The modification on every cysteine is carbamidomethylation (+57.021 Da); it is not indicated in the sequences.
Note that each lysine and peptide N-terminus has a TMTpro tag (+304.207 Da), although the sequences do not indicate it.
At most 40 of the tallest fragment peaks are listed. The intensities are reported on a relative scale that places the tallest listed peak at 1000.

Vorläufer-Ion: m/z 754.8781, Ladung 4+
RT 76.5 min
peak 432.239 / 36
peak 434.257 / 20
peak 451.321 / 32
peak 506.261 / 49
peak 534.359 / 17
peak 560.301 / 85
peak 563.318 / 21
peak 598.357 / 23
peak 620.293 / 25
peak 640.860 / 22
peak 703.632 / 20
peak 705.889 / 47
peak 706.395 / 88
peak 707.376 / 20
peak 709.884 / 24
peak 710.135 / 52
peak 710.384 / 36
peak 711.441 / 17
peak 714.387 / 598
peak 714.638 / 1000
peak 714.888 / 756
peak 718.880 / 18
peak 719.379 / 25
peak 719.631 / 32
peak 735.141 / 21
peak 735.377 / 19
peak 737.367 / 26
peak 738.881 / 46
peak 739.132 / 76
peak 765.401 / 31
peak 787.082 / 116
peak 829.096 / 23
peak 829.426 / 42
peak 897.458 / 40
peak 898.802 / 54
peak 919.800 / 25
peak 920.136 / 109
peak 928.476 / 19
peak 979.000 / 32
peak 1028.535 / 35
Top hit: EGS(+79.97)FRVTTATEQAEREEIM(+15.99)K
Certainty: 0.90
Modifications: phosphorylation on S3 and oxidation on M19
Formula: C112[13C]14H209N30[15N]4O46PS
Monoisotopic mass: 3015.4870 Da
Precursor mass error: -1.2 ppm
Intensity explained: 18%
Bond coverage: 9 of 19
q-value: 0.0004
Protein match: Protein numb homolog (Numb, Q9QZS3)
Position in protein: 192-211
Organism: Mus musculus
Order not shown by the fragments: G2-S3, F4-R5, T8-E14, R15-E17
Interpreted peaks: 451.321 -> y(1), 598.357 -> y(2), 711.441 -> y(3), 563.318 -> y(6)++, 928.476 -> y(13)++, 979.000 -> y(14)++, 1028.535 -> y(15)++, 787.082 -> y(17)+++, 434.257 -> b(1), 534.359 -> y(2)-CH4SO, 718.880 -> y(9)-NH3++, 560.301 -> b(3)-H3PO4, 707.376 -> b(4)-H3PO4, 432.239 -> b(5)-H3PO4++, 897.458 -> b(14)-H3PO4++, 738.881 -> p-CH4SO++++, 719.379 -> y(9)-NH3++ isotope, 739.132 -> p-CH4SO++++ isotope

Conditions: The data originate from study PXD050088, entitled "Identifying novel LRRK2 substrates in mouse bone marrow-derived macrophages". The sample material stems from Mus musculus. Conditions of this sample: material: bone marrow-derived macrophages. Proteins were subjected to digestion with trypsin. Acquisition: CID on Orbitrap Eclipse.